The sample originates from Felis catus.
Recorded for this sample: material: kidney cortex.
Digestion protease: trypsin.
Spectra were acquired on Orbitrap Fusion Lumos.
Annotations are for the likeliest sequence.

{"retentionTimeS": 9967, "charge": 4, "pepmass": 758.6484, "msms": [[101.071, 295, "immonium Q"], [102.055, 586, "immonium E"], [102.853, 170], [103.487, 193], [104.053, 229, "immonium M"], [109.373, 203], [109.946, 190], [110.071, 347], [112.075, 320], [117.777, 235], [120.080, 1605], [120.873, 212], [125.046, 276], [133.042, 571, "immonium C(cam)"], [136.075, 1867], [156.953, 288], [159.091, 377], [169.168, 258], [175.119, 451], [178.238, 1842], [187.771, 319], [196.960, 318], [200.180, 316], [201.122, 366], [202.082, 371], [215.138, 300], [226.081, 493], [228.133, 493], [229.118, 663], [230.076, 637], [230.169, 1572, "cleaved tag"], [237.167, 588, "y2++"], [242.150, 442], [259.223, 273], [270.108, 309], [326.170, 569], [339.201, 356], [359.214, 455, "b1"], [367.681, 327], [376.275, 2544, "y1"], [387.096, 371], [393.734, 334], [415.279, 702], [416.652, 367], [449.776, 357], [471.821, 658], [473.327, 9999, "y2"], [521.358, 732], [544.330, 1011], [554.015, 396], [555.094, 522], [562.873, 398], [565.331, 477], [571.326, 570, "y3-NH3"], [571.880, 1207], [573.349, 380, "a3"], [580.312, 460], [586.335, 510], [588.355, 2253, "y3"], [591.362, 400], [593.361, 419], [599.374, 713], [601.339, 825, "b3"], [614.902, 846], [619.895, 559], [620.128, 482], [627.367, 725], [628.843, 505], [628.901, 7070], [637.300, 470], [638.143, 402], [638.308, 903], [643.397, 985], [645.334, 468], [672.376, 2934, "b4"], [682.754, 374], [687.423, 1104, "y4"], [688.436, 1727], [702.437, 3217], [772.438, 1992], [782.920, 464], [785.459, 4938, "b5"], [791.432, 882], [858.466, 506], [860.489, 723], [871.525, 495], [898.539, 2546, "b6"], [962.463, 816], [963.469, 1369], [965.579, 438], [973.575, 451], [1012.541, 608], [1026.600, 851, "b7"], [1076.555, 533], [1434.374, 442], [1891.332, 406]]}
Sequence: (tmt)-ELEALIQNLDNVVEDC(cam)M(ox)LVDPK(tmt) [strong, 90%]
Formula: C125[13C]8H221N29[15N]2O44S2 | Precursor error: -0.5 ppm | Bonds covered: 10 of 21 | Protein: Vigilin (HDLBP, A0ABI7XHM9) | Protein's organism: Felis catus | Neutral mass: 3030.564 Da | Order taken from the database: L2-E3, N8-L18